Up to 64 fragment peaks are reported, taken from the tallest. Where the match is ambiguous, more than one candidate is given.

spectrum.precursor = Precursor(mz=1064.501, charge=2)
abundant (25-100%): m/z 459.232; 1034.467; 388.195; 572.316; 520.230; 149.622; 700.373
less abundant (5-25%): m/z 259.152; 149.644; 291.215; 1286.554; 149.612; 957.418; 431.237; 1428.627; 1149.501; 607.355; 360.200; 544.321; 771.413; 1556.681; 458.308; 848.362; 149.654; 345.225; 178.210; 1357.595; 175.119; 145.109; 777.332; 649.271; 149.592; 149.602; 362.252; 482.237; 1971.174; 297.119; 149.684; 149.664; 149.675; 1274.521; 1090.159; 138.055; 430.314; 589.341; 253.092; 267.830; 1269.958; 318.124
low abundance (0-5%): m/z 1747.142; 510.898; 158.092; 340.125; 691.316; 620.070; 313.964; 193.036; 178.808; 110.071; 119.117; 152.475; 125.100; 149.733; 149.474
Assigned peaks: 175.119 is y1, 520.230 is y4, 649.271 is y5, 777.332 is y6, 848.362 is y7, 1034.467 is y9, 1149.501 is y10, 1286.554 is y11, 1357.595 is y12, 1428.627 is y13, 1556.681 is y14, 259.152 is b1, 388.195 is b2, 459.232 is b3, 572.316 is b4, 700.373 is b5, 771.413 is b6, 158.092 is y1-NH3, 318.124 is y2-NH3, 360.200 is a2, 431.237 is a3, 544.321 is a4, 253.092 is int HD, 340.125 is int HDS, 110.071 is immonium H, 145.109 is tag ion
Rank 1: (itraq4)-NEAIQAAHDSVAQEGQC(cam)R
P(correct): 99%
Monoisotopic mass: 2126.9885 Da
Bond coverage: 14 of 17
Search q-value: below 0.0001
Protein: Ubiquitin carboxyl-terminal hydrolase isozyme L1 (Uchl1, Q9R0P9)
Neutral mass: 2126.987 Da

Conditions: This one is from Mus musculus. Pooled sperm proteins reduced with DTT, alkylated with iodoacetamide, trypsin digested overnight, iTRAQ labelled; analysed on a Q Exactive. Recorded for this sample: material: sperm; itraq mix: Cmtm4 knockout and wild type. Proteins were cut into peptides with trypsin. The instrument used was Q Exactive.